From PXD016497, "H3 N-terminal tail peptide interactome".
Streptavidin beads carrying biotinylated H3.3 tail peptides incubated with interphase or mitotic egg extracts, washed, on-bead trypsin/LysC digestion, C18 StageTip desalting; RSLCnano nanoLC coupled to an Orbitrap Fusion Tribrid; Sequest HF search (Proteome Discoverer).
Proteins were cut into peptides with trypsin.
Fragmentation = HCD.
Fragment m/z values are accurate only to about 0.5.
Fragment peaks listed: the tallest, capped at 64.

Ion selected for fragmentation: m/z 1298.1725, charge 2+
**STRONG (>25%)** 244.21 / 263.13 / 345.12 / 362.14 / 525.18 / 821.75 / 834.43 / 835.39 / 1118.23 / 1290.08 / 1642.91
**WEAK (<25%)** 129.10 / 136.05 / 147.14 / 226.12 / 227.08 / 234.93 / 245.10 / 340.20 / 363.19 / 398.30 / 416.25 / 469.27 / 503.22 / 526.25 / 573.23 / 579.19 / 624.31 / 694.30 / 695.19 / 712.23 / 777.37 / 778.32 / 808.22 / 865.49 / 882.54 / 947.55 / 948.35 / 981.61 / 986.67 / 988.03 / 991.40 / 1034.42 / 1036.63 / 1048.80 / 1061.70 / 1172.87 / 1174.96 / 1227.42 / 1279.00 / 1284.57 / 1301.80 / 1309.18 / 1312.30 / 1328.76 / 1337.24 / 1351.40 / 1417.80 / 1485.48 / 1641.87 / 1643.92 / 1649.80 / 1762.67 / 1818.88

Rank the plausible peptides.
1. DFVYVSQDPKDQLLLGPTYATPK - very strong

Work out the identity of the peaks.
| m/z | ion |
|---|---|
| 362.14 | b3+ |
| 244.21 | y2+ |
| 525.18 | b4+ |
| 1290.08 | precursor-NH3++ |
| 263.13 | b2+ |
| 821.75 | y15++ |
| 345.12 | y3+ |
| 834.43 | y8+ |
| 129.10 | y1-H2O+ |
| 1641.87 | y15+ |
| 947.55 | y9+ |
| 363.19 | b3+ isotope |
| 624.31 | b5+ |
| 1301.80 | y12+ |
| 986.67 | y18++ |
| 227.08 | y2-NH3+ |
| 1034.42 | b9-NH3+ |
| 579.19 | y5+ |
| 226.12 | y2-H2O+ |
| 136.05 | imm. Y |
| 147.14 | y1+ |
| 526.25 | b4+ isotope |
| 777.37 | y7+ |
| 416.25 | y4+ |
| 398.30 | y4-H2O+ |
| 1818.88 | b16+ |
| 694.30 | b6-NH3+ |